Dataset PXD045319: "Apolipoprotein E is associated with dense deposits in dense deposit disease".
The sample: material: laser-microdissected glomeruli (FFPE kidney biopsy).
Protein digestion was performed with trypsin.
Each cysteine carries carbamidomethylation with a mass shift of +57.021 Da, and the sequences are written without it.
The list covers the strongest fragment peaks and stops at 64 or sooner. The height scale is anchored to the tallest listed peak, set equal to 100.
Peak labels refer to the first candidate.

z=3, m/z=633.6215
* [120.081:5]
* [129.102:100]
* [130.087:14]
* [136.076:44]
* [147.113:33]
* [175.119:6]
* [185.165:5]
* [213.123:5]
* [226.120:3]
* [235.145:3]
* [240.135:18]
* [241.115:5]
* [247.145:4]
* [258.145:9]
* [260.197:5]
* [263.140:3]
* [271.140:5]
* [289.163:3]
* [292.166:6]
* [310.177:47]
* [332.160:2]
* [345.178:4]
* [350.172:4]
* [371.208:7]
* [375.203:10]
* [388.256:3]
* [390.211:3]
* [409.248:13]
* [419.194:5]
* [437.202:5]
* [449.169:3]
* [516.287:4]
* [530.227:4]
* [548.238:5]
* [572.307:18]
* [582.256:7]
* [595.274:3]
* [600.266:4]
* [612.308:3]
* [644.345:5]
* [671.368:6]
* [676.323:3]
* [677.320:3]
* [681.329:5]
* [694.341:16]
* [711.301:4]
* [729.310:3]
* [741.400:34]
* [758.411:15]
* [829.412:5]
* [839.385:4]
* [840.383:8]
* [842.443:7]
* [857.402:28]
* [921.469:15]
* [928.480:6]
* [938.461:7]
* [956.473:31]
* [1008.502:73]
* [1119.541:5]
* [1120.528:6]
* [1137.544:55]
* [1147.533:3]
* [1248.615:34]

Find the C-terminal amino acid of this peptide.
Arginine [R].

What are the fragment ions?
a2 (129.102), y6 (741.400), y7 (842.443), y6++ (371.208), y1 (175.119), imm F (120.081), y5 (644.345), b3 (271.140), y4 (516.287), y10 (1147.533), y2 (289.163)

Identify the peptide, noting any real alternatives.
VGNFSSCSAM(+15.99)TPQNLNR (almost certain)
Probable co-eluting peptide: KESYSVYVYK, charge 2, m/z 633.32; its peaks: y1 (147.113), b2 (258.145), y2 (310.177), b3 (345.178), y4 (572.307), b5 (595.274), b6 (694.341), y6 (758.411), b7 (857.402), y7 (921.469), b8 (956.473), y8 (1008.502), b9 (1119.541), y9 (1137.544)